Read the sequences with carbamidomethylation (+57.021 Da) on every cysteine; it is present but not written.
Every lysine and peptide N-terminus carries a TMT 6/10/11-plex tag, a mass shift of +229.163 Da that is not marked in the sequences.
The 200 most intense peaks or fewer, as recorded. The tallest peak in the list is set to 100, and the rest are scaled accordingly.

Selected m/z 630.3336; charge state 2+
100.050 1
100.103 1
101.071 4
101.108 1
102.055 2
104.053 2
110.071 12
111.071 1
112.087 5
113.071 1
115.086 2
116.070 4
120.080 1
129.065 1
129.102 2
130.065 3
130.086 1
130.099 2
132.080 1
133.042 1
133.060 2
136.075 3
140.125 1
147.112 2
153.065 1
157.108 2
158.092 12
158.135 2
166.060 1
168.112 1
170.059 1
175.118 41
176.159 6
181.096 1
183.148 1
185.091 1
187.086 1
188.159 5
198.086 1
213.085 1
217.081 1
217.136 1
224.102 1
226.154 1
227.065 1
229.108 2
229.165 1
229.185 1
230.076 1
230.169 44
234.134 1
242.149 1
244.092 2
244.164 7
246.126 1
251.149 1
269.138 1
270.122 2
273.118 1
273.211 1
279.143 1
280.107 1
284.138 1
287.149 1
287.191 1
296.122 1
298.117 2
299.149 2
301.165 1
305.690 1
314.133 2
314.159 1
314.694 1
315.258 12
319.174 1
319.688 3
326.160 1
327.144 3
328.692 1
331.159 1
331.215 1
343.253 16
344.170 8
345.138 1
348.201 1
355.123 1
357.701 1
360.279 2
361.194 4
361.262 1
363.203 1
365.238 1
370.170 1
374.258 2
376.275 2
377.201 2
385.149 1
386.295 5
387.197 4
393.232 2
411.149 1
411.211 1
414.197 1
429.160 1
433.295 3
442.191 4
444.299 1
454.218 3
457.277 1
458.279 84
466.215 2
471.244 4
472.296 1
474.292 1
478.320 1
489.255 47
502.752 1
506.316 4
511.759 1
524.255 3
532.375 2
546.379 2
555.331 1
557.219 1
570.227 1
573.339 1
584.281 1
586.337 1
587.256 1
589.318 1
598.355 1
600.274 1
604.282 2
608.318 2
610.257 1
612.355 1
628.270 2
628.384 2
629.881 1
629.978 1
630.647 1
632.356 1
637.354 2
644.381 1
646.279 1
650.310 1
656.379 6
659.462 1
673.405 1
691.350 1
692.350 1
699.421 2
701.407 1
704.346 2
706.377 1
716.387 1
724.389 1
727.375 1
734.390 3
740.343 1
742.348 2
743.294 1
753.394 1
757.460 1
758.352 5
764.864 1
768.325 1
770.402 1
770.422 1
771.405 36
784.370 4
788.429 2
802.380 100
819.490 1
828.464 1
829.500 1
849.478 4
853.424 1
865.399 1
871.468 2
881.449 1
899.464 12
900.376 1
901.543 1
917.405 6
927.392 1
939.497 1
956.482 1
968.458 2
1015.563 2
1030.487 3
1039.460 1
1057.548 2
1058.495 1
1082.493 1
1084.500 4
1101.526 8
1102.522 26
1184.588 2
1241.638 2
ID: LDPTDQWR, probability 0.99
Modifications: only the fixed ones; Calculated monoisotopic mass: 1258.6509 Da; Matched intensity: 64%; Backbone bonds with an ion: 7 of 7; Species: Nematostella vectensis; Residues the ladder does not order: none
Ion assignments: imm Q = 101.071 | imm R-NH3 = 112.087 | y1-H2O+ = 157.108 | y1-NH3+ = 158.092 | y1+ = 175.118 | internal-DP-CO = 185.091 | internal-DP = 213.085 | internal-TD = 217.081 | intact tag = 230.169 | internal-DQ = 244.092 | internal-DPT-H2O = 296.122 | internal-DPT = 314.133 | a1+ = 315.258 | b1+ = 343.253 | y2-NH3+ = 344.170 | internal-TDQ = 345.138 | y2+ = 361.194 | internal-DPTD = 429.160 | internal-PTDQ = 442.191 | b2+ = 458.279 | y3-H2O+ = 471.244 | y3+ = 489.255 | b3+ = 555.331 | y4-NH3+ = 587.256 | y4+ = 604.282 | internal-PTDQW = 628.270 | a4+ = 628.384 | b4+ = 656.379 | b5-H2O+ = 753.394 | b5+ = 771.405 | y6-H2O+ = 784.370 | y6+ = 802.380 | a6+ = 871.468 | b6-H2O+ = 881.449 | b6+ = 899.464 | y7-NH3+ = 900.376 | y7+ = 917.405

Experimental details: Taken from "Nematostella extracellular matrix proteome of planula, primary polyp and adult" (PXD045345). Sample origin: Nematostella vectensis. Conditions of this sample: material: decellularized mesoglea (extracellular matrix). Enzyme used for proteolysis: trypsin. The instrument in this experiment was Q Exactive.